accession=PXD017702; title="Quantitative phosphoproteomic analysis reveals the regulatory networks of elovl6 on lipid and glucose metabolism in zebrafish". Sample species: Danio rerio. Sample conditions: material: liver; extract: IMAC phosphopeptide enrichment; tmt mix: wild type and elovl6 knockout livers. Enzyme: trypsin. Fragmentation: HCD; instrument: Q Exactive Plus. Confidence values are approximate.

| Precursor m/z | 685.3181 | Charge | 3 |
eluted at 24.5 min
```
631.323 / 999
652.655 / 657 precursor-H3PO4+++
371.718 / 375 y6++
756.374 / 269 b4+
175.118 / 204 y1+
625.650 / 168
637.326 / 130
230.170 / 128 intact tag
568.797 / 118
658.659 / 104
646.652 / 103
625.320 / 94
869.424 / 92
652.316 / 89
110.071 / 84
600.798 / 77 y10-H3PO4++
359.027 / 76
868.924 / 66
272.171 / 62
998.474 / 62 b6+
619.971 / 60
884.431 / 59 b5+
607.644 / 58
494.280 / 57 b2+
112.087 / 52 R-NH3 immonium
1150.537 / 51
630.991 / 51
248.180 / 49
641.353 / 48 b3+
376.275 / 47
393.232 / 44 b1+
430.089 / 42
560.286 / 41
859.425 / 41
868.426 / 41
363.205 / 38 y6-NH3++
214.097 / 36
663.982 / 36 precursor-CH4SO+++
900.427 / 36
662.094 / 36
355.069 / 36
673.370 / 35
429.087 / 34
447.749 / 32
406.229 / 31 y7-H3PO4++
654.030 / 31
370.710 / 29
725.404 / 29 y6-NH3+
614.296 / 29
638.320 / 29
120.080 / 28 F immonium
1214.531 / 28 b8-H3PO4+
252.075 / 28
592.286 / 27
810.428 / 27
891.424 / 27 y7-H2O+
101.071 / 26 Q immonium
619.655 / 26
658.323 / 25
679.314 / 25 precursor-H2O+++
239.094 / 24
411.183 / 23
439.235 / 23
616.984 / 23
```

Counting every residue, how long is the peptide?
14 amino acid residues.

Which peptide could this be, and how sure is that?
1. [TMT6plex]-YTFDQNM[Oxidation]S[Phospho]PNTVRR (very strong)

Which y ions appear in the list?
y1 and y6.